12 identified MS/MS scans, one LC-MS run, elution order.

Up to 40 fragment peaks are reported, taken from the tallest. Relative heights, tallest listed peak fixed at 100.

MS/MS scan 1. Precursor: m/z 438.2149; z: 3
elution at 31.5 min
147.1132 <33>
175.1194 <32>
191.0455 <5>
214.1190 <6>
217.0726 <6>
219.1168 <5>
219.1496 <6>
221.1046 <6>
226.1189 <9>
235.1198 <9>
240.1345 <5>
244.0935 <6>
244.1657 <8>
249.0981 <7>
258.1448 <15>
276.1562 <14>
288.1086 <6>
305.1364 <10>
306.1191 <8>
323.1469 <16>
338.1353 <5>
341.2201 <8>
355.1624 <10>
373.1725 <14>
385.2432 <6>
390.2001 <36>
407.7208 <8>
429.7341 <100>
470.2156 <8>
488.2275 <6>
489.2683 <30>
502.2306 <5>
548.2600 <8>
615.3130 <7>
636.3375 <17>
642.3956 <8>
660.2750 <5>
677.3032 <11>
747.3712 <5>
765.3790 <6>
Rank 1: GQHPQEFVNEK
How sure: 99%
Mass error: +1.6 ppm | From protein: ATP-citrate synthase (A0A8R2R5N8)
Fragment annotation: 147.1132 = y1 | 276.1562 = y2 | 390.2001 = y3 | 489.2683 = y4 | 636.3375 = y5 | 765.3790 = y6 | 323.1469 = b3 | 548.2600 = b5 | 677.3032 = b6 | 258.1448 = y2-18 | 373.1725 = y3-17 | 747.3712 = y6-18 | 305.1364 = b3-18 | 306.1191 = b3-17 | 660.2750 = b6-17 | 214.1190 = int(VN) | 226.1189 = int(PQ) | 235.1198 = int(HP) | 244.0935 = int(NE) | 355.1624 = int(PQE) | 502.2306 = int(PQEF)

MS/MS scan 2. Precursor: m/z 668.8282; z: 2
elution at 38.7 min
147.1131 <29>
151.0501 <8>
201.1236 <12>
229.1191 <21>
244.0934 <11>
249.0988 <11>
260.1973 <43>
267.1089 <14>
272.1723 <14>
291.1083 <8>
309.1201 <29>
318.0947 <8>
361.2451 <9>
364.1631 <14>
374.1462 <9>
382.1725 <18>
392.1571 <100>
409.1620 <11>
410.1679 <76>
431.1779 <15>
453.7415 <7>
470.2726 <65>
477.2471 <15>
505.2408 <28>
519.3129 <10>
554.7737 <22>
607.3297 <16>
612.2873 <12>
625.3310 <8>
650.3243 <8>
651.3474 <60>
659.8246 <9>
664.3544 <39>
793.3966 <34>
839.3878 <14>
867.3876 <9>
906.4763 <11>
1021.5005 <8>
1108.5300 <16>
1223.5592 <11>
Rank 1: LDSDLEGHPTPR
How sure: 99%
Mass error: -0.0 ppm | From protein: transketolase (692848, Q2F645)
Fragment annotation: 272.1723 = y2 | 470.2726 = y4 | 607.3297 = y5 | 664.3544 = y6 | 793.3966 = y7 | 906.4763 = y8 | 453.7415 = y8(2+) | 1021.5005 = y9 | 1108.5300 = y10 | 554.7737 = y10(2+) | 1223.5592 = y11 | 612.2873 = y11(2+) | 229.1191 = b2 | 431.1779 = b4 | 867.3876 = b8 | 201.1236 = a2 | 839.3878 = a8 | 659.8246 = prec-18(2+) | 318.0947 = int(DSD)

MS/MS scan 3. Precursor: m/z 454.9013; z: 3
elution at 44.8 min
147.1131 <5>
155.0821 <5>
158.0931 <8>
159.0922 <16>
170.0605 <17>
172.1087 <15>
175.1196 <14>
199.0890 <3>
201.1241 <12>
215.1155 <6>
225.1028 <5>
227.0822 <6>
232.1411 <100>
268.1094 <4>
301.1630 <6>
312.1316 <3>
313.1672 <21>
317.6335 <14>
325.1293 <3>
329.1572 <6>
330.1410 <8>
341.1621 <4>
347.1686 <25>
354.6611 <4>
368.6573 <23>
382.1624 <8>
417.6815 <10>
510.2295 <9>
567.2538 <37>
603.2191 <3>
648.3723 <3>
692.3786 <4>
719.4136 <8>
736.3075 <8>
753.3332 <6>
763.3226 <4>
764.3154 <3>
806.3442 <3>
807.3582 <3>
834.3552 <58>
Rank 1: DIDDGKASSVISR
How sure: 90%
Mass error: +2.5 ppm
Fragment annotation: 175.1196 = y1 | 648.3723 = y6 | 719.4136 = y7 | 158.0931 = y1-17 | 201.1241 = a2

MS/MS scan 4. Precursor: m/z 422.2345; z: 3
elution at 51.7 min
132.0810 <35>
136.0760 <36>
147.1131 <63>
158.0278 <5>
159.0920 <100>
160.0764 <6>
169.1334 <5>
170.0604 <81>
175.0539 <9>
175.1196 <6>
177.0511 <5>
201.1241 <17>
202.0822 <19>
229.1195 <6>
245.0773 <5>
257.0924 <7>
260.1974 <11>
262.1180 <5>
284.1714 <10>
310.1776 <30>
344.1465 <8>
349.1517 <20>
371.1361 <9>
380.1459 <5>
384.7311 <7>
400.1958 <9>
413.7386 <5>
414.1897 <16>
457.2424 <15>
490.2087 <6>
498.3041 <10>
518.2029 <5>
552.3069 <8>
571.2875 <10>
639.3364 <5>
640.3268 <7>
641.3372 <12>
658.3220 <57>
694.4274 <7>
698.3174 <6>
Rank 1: VEDLNPVTIHK
How sure: 99%
Mass error: -0.5 ppm
Fragment annotation: 147.1131 = y1 | 284.1714 = y2 | 498.3041 = y4 | 694.4274 = y6 | 229.1195 = b2 | 344.1465 = b3 | 201.1241 = a2

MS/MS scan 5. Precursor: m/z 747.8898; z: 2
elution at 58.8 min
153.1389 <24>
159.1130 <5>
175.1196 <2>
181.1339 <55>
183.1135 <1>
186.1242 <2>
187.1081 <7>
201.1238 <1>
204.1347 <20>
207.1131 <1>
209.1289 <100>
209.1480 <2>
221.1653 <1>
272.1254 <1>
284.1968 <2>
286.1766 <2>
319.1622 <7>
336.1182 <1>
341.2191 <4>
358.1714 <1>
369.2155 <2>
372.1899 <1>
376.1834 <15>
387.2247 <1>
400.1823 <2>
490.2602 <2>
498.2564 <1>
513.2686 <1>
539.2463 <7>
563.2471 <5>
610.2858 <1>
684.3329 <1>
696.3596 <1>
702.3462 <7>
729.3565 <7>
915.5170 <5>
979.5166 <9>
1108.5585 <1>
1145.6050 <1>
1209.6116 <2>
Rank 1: SVVTEPSVTSM[Oxidation]TIK
How sure: 90%
Mass error: +0.2 ppm
Fragment annotation: 696.3596 = y6 | 979.5166 = y9 | 490.2602 = y9(2+) | 1108.5585 = y10 | 1209.6116 = y11 | 187.1081 = b2 | 286.1766 = b3 | 387.2247 = b4 | 915.5170 = y9-64 | 1145.6050 = y11-64 | 369.2155 = b4-18 | 498.2564 = b5-18 | 159.1130 = a2

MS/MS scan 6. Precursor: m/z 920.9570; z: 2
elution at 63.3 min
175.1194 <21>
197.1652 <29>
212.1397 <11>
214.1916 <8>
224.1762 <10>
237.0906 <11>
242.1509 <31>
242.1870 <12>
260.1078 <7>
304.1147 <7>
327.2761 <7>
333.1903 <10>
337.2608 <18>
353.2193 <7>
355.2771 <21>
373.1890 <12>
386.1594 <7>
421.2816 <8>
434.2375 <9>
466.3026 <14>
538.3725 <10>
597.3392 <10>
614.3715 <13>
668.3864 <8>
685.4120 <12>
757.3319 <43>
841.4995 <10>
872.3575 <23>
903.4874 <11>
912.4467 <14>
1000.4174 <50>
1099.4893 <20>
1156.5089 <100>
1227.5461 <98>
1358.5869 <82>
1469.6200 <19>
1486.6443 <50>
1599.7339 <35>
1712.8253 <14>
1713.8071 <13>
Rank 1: KLLQMAGVQDC[Carbamidomethyl]YTSAR
How sure: 99%
Mass error: +1.3 ppm | From protein: Small ribosomal subunit protein uS5 (RpS2, Q5UAP3)
Fragment annotation: 175.1194 = y1 | 333.1903 = y3 | 434.2375 = y4 | 757.3319 = y6 | 872.3575 = y7 | 1000.4174 = y8 | 1099.4893 = y9 | 1156.5089 = y10 | 1227.5461 = y11 | 1358.5869 = y12 | 1486.6443 = y13 | 1599.7339 = y14 | 1712.8253 = y15 | 242.1870 = b2 | 614.3715 = b5 | 685.4120 = b6 | 841.4995 = b8 | 1469.6200 = y13-17 | 224.1762 = b2-18 | 337.2608 = b3-18 | 466.3026 = b4-17 | 597.3392 = b5-17 | 668.3864 = b6-17 | 214.1916 = a2 | 327.2761 = a3 | 912.4467 = prec-17(2+) | 242.1509 = int(LQ) | 260.1078 = int(QM) | 373.1890 = int(LQM)

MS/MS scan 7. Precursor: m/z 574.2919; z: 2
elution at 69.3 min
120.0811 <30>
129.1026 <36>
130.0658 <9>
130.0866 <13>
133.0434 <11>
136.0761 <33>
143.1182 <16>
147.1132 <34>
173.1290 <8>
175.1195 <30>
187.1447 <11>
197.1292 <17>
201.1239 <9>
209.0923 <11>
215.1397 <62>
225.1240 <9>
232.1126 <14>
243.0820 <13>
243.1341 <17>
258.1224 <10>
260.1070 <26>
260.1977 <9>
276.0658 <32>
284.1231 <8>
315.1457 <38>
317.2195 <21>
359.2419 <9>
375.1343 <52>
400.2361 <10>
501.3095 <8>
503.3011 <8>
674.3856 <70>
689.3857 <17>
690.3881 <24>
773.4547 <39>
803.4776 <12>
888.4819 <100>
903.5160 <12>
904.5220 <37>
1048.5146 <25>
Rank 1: VC[Carbamidomethyl]DVVSELAR
How sure: 99%
Mass error: -0.9 ppm | From protein: TOG domain-containing protein (A0A8R2M1S6)
Fragment annotation: 175.1195 = y1 | 359.2419 = y3 | 674.3856 = y6 | 773.4547 = y7 | 888.4819 = y8 | 1048.5146 = y9 | 260.1070 = b2 | 375.1343 = b3 | 232.1126 = a2 | 133.0434 = C(cam) immonium

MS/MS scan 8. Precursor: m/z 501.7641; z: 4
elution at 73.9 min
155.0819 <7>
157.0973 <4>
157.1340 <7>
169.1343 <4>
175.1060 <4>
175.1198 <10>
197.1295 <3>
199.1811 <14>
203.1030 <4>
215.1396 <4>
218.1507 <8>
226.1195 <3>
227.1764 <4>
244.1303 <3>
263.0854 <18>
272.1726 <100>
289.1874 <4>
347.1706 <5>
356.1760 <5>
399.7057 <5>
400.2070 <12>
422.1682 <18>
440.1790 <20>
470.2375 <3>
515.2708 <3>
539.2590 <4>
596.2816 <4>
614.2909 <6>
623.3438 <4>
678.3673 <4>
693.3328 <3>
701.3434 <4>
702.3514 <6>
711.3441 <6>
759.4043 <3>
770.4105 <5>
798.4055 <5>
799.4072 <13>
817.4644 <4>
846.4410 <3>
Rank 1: LLTDKQEYDKFYEIAK
How sure: 90%
Mass error: +1.1 ppm | From protein: Ubiquitin thioesterase (A0A8R1WIY5)
Fragment annotation: 218.1507 = y2 | 623.3438 = y5 | 770.4105 = y6 | 227.1764 = b2 | 199.1811 = a2

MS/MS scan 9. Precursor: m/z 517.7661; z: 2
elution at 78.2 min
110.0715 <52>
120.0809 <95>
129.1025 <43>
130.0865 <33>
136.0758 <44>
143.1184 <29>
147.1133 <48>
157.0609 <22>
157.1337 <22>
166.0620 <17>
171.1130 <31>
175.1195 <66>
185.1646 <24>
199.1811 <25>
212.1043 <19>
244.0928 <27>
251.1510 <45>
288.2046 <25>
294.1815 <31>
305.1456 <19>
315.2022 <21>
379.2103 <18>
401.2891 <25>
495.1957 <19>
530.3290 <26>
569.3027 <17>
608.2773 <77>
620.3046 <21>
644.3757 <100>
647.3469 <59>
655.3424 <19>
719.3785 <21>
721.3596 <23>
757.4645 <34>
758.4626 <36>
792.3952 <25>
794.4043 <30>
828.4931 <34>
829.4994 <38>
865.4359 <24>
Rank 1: SDIVYYFK
How sure: 99%
Mass error: +5.4 ppm | From protein: Leprecan-like alpha-helical domain-containing protein (A0A8R2DP18)
Fragment annotation: 147.1133 = y1 | 294.1815 = y2 | 620.3046 = y4 | 719.3785 = y5 | 129.1025 = y1-18 | 130.0865 = y1-17 | 120.0809 = F immonium | 136.0758 = Y immonium
Probably mixed in: LHQNDIAINELIR (3+, m/z 516.96): 175.1195 = y1 | 251.1510 = b2 | 288.2046 = y2 | 379.2103 = b3 | 401.2891 = y3 | 530.3290 = y4 | 608.2773 = b5 | 644.3757 = y5 | 721.3596 = b6 | 792.3952 = b7 | 828.4931 = y7

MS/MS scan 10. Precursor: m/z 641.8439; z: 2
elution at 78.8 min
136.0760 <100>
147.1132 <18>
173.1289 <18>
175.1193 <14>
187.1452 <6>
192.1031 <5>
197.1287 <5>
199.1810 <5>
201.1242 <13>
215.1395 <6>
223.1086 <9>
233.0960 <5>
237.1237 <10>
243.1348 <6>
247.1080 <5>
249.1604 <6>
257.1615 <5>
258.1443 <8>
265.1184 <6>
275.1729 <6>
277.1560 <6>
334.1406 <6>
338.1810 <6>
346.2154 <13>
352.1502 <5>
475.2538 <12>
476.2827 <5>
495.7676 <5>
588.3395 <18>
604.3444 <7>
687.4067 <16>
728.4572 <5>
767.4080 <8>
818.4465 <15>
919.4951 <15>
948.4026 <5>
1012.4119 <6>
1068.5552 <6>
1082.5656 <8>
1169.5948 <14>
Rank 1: ISYTMVLEAQK
How sure: 90%
Mass error: +7.3 ppm | From protein: Cystathionine beta-synthase (A0A8R2R3R1)
Fragment annotation: 147.1132 = y1 | 275.1729 = y2 | 475.2538 = y4 | 588.3395 = y5 | 687.4067 = y6 | 818.4465 = y7 | 919.4951 = y8 | 1082.5656 = y9 | 1169.5948 = y10 | 201.1242 = b2 | 257.1615 = y2-18 | 258.1443 = y2-17 | 173.1289 = a2 | 215.1395 = int(LE-28) | 233.0960 = int(TM) | 237.1237 = int(YT-28) | 243.1348 = int(LE) | 247.1080 = int(YT-18) | 265.1184 = int(YT) | 334.1406 = int(SYT-18) | 352.1502 = int(SYT) | 136.0760 = Y immonium

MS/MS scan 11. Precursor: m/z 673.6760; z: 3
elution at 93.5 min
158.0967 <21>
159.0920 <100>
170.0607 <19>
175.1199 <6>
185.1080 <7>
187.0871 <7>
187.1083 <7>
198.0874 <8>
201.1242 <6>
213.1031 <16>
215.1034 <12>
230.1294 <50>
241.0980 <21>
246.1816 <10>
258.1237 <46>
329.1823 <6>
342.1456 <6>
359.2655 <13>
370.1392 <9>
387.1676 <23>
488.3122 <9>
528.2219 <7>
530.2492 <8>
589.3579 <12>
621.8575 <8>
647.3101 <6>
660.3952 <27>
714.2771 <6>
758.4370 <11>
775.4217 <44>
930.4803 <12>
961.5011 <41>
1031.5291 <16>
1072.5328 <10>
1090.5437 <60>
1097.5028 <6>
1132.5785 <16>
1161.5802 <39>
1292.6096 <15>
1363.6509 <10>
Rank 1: VDIGSALAC[Carbamidomethyl]TTGDSHFVLR
How sure: 90%
Mass error: +8.4 ppm
Fragment annotation: 175.1199 = y1 | 758.4370 = y6 | 930.4803 = y8 | 1031.5291 = y9 | 1132.5785 = y10 | 1292.6096 = y11 | 1363.6509 = y12 | 215.1034 = b2 | 187.1083 = a2
Probably mixed in: WAEWDATELVK (2+, m/z 674.33): 246.1816 = y2 | 258.1237 = b2 | 359.2655 = y3 | 387.1676 = b3 | 488.3122 = y4 | 589.3579 = y5 | 660.3952 = y6 | 775.4217 = y7 | 961.5011 = y8 | 1090.5437 = y9 | 1161.5802 = y10

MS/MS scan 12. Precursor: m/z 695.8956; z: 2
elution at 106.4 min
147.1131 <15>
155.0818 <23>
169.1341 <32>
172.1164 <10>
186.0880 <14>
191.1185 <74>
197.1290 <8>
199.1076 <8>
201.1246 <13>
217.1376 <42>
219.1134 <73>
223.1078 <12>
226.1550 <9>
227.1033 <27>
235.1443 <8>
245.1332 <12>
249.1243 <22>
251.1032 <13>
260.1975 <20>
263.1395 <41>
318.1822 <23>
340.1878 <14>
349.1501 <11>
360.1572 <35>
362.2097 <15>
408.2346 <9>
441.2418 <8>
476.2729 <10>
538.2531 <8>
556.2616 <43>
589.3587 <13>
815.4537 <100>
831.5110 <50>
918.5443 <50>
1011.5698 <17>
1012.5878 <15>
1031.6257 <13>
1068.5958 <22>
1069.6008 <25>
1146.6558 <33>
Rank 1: MLDISPYVVVVR
How sure: 90%
Mass error: +5.5 ppm | From protein: Cystathionine beta-synthase (A0A8R2R3R1)
Fragment annotation: 831.5110 = y7 | 918.5443 = y8 | 1031.6257 = y9 | 1146.6558 = y10 | 245.1332 = b2 | 360.1572 = b3 | 217.1376 = a2 | 362.2097 = int(YVV)
Probably mixed in: AFVYSYGQVGPVPELTDIK (3+, m/z 695.03): 147.1131 = y1 | 219.1134 = b2 | 260.1975 = y2 | 318.1822 = b3 | 476.2729 = y4 | 589.3587 = y5 | 815.4537 = y7 | 1011.5698 = y9 | 1068.5958 = y10

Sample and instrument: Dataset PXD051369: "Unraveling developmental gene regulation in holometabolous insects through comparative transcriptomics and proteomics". Organism: Bombyx mori. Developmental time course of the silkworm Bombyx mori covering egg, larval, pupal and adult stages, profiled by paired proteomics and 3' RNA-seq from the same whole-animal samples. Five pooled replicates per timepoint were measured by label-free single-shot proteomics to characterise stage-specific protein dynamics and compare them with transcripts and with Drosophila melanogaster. Recorded for this sample: material: whole animal; time: pupa, day 3 post-pupation; stage: pupa. Peptides were generated by digestion with trypsin. Instrument = Orbitrap Exploris 480; fragmentation = HCD.